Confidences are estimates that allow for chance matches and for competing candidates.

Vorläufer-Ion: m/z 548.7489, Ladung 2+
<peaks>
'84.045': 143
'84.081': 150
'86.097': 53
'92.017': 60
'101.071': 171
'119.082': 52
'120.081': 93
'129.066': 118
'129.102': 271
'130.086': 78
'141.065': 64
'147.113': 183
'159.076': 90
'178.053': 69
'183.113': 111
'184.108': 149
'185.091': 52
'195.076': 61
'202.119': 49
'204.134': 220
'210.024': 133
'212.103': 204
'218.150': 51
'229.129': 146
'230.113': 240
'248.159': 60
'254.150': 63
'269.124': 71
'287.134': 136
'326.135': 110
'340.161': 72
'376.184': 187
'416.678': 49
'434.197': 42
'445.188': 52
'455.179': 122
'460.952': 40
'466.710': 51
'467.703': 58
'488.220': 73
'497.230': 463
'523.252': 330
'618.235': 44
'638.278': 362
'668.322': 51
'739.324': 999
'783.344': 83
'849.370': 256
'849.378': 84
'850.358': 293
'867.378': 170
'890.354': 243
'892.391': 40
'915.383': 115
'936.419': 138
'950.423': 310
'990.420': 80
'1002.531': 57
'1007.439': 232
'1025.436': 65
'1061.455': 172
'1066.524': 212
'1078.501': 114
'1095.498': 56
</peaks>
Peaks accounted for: 147.113 = y1 +K, 204.134 = y2 +G, 376.184 = y3 +D[Carbamidomethyl], 523.252 = y4 +F, 638.278 = y5 +D, 739.324 = y6 +T, 867.378 = y7 +Q, 434.197 = y7 2+, 129.066 = b2 +AG, 230.113 = b3 +T, 129.102 = y1-H2O, 130.086 = y1-NH3, 849.370 = y7-H2O, 850.358 = y7-NH3, 950.423 = y8-H2O, 1007.439 = y9-H2O, 212.103 = b3-H2O, 340.161 = b4-H2O, 101.071 = a2, 202.119 = a3, 141.065 = internal GT-H2O, 159.076 = internal GT, 269.124 = internal GTQ-H2O, 287.134 = internal GTQ, 84.045 = imm(Q-NH3), 84.081 = imm(K-NH3), 120.081 = imm(F)
Rank 1: AGTQTDFD[Carbamidomethyl]GK
Confidence in the match: 0.90
Mods: carbamidomethylation on D8
Calculated monoisotopic mass: 1095.4833 Da
Precursor error: -0.0 ppm
Bonds covered: 8 of 9
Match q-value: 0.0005

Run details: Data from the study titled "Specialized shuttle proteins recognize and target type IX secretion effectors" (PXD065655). Source species: Flavobacterium johnsoniae. The sample: strain: CJ1827 (streptomycin-resistant derivative of ATCC 17061); material: cell lysate; medium: Casitone Yeast Extract (CYE); extract: anti-GFP co-immunoprecipitation after DSSO cross-linking. Proteins were cut into peptides with trypsin. MS instrument: Q Exactive Plus. Multiply charged fragments may be listed at their singly charged m/z, since the data were charge-deconvoluted.